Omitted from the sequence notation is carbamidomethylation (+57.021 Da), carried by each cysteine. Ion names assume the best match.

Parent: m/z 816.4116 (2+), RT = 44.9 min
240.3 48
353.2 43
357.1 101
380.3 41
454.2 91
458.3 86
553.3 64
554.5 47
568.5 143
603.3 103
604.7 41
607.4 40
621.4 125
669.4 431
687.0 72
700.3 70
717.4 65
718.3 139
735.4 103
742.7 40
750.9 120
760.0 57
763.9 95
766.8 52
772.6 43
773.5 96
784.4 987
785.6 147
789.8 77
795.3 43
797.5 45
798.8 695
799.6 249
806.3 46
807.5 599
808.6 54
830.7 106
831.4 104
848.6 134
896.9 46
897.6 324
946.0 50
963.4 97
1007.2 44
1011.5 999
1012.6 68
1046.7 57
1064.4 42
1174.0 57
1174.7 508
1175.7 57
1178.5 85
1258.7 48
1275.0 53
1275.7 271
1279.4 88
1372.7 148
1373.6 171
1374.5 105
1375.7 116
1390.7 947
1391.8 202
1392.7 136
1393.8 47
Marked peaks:
240.3  y2 +SK(+6.02)
353.2  y3 +I
454.2  y4 +T
568.5  y5 +N
669.4  y6 +T
784.4  y7 +D
897.6  y8 +L
1011.5  y9 +N
1174.7  y10 +Y
1275.7  y11 +T
1390.7  y12 +D
760.0  y13++ +Q
357.1  b3 +LQD
458.3  b4 +T
621.4  b5 +Y
735.4  b6 +N
848.6  b7 +L
963.4  b8 +D
1064.4  b9 +T
1178.5  b10 +N
1258.7  y11-NH3
1372.7  y12-H2O
1373.6  y12-NH3
750.9  y13-H2O++
603.3  b5-H2O
717.4  b6-H2O
718.3  b6-NH3
1046.7  b9-H2O
1375.7  b12-NH3
807.5  parent-H2O++
785.6  y7 isotope
1012.6  y9 isotope
1175.7  y10 isotope
1374.5  y12-NH3 isotope
1391.8  y12 isotope
Sequence: LQDTYNLDTNTISK(+6.02) [99%]
Modifications: a heavy SILAC label on K14
Calculated monoisotopic mass: 1630.8146 Da
Precursor error: -3.6 ppm
Intensity explained: 75%
Observed mass: 1630.809 Da
Order not fixed by the main ion series: S13-K14

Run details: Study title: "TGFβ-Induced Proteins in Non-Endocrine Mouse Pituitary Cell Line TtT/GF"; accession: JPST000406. The sample was prepared from Mus musculus. Recorded for this sample: strain: TtT/GF; material: cultured cells; silac mix: vehicle (light) and TGFβ (heavy); fraction: fraction 3. The proteins underwent trypsin digestion. The instrument was LTQ Orbitrap. Fragment masses are of low resolution, good to about 0.5 m/z.